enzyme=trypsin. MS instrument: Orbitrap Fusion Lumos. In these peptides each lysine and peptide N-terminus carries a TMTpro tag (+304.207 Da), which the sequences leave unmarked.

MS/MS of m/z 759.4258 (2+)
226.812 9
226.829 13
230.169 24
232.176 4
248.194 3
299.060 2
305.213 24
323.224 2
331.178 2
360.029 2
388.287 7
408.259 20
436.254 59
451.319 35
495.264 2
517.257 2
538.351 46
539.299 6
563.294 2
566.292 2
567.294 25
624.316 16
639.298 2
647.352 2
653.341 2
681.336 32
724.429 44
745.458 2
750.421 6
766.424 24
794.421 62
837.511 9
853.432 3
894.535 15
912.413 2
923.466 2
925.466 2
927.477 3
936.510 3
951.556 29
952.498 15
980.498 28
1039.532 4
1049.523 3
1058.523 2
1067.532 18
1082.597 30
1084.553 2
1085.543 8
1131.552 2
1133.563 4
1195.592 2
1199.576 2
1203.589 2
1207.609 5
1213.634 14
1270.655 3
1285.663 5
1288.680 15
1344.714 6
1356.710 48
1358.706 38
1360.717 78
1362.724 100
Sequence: MMGGLWSK (prob. 0.99)
Calculated monoisotopic mass: 1516.8391 Da | Error: -1.4 ppm | Bond coverage: 7 of 7 | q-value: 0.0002 | Observed mass: 1516.837 Da | Residues whose order the peaks leave open: none
Peak labels:
226.812 9 unknown
226.829 13 unknown
230.169 24 unknown
232.176 4 unknown
248.194 3 unknown
299.060 2 unknown
305.213 24 intact tag
323.224 2 unknown
331.178 2 unknown
360.029 2 unknown
388.287 7 unknown
408.259 20 a1
436.254 59 b1
451.319 35 y1
495.264 2 unknown
517.257 2 unknown
538.351 46 y2
539.299 6 a2
563.294 2 unknown
566.292 2 unknown
567.294 25 b2
624.316 16 b3
639.298 2 unknown
647.352 2 unknown
653.341 2 a4
681.336 32 b4
724.429 44 y3
745.458 2 unknown
750.421 6 p-H2O++
766.424 24 a5
794.421 62 b5
837.511 9 y4
853.432 3 unknown
894.535 15 y5
912.413 2 unknown
923.466 2 unknown
925.466 2 unknown
927.477 3 unknown
936.510 3 unknown
951.556 29 y6
952.498 15 unknown
980.498 28 b6
1039.532 4 a7
1049.523 3 b7-H2O
1058.523 2 unknown
1067.532 18 b7
1082.597 30 y7
1084.553 2 unknown
1085.543 8 unknown
1131.552 2 unknown
1133.563 4 unknown
1195.592 2 unknown
1199.576 2 unknown
1203.589 2 unknown
1207.609 5 unknown
1213.634 14 unknown
1270.655 3 unknown
1285.663 5 unknown
1288.680 15 unknown
1344.714 6 unknown
1356.710 48 unknown
1358.706 38 unknown
1360.717 78 unknown
1362.724 100 unknown